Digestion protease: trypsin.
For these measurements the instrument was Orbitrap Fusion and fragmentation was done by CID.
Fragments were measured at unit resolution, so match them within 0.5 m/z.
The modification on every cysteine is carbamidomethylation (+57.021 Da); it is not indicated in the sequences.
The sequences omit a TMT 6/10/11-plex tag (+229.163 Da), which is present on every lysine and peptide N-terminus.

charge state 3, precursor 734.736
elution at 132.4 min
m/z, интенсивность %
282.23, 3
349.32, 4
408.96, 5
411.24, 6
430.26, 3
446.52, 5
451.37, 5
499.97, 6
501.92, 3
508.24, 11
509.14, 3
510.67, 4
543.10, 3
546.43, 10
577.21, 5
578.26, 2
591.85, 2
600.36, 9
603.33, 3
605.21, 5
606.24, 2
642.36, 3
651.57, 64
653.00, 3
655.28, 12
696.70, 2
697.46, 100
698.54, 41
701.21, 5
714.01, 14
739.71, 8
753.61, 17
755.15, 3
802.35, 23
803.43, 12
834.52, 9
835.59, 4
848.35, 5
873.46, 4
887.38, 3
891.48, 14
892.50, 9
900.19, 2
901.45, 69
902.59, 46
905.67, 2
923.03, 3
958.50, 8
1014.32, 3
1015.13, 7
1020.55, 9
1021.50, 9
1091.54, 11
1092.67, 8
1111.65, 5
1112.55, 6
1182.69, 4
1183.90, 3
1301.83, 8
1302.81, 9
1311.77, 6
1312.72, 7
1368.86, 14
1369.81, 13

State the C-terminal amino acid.
Arginine (R).

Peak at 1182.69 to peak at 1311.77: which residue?
The residue matching the gap of 129.08 is glutamate (E), residue mass 129.04.

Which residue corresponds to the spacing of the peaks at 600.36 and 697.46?
The difference is 97.10, which corresponds to proline (P), residue mass 97.05.

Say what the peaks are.
y4: 430.26
y6 +GL: 600.36
y7 +P: 697.46
y7^2: 349.32
y8 +H: 834.52
y9 +G: 891.48
y10 +E: 1020.55
y11 +A: 1091.54
y11^2: 546.43
y13 +PI: 1301.83
y13^2: 651.57
y17^2: 905.67
b2 +YD: 508.24
b3 +F: 655.28
b4 +F: 802.35
b5 +V: 901.45
b7 +PI: 1111.65
b8 +A: 1182.69
b9 +E: 1311.77
b10 +G: 1368.86
b11^2 +H: 753.61
y13-H2O^2: 642.36
b2 isotope: 509.14
y7 isotope: 698.54
b4 isotope: 803.43
y8 isotope: 835.59
y9 isotope: 892.50
b5 isotope: 902.59
y11 isotope: 1092.67
b10 isotope: 1369.81

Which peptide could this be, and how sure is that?
YDFFVPIAEGHPGLAAIR
How sure: 99%

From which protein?
S-adenosyl-L-methionine-dependent methyltransferases superfamily protein (PAPYR_4433, A0ABQ8UN05), residues 667 to 684.